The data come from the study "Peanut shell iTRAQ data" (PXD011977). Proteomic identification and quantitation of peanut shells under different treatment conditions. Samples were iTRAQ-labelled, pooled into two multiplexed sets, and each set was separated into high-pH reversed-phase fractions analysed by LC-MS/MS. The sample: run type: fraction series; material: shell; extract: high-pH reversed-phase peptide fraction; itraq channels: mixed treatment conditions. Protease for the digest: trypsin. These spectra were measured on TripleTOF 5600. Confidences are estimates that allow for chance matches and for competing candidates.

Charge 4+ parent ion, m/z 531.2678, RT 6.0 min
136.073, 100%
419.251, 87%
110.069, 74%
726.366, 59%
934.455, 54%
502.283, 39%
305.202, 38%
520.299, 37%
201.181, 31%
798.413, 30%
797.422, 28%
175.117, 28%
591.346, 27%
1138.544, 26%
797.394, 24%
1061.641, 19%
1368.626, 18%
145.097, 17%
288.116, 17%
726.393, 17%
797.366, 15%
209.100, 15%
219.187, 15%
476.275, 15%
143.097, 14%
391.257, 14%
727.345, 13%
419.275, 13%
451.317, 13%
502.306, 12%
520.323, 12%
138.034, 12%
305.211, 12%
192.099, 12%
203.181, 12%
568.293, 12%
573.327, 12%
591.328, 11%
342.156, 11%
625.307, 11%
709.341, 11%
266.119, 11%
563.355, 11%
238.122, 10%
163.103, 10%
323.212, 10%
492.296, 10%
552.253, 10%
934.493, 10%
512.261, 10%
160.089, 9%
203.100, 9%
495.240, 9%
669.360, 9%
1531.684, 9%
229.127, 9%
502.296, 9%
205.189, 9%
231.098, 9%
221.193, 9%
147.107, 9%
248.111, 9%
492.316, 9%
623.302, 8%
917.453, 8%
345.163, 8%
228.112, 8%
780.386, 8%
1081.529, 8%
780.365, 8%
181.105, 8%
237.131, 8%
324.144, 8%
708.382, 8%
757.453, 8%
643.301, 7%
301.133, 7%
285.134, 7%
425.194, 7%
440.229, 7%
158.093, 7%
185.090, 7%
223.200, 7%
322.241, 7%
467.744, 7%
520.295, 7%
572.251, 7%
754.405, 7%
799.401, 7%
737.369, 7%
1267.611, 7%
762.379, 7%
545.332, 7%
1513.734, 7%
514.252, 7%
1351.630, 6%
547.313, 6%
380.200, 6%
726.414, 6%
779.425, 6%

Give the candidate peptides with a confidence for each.
[+304.2054]-NTAYTEGFHAGTQHQR
Probability correct: 99%

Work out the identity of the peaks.
immonium H (110.069); immonium Y (136.073); y1-NH3 (158.093); y1 (175.117); int TEG (288.116); cleaved tag (305.211); int GFH (342.156); a1 (391.257); b1 (419.251); y3 (440.229); a2 (492.316); b2-H2O (502.296); b2 (520.299); a3 (563.355); y4 (568.293); b3-H2O (573.327); b3 (591.346); y11-H2O 2+ (625.307); y6-NH3 (709.341); y6 (726.366); b11 2+ (727.345); b4-NH3 (737.369); b4 (754.405); y7-NH3 (780.365); y7 (797.394); y8 (934.455); y9 (1081.529); y10 (1138.544); y11 (1267.611); y12-NH3 (1351.630); y12 (1368.626); y13 (1531.684)

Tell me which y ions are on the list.
y1, y3, y4, y6, y7, y8, y9, y10, y11, y12 and y13.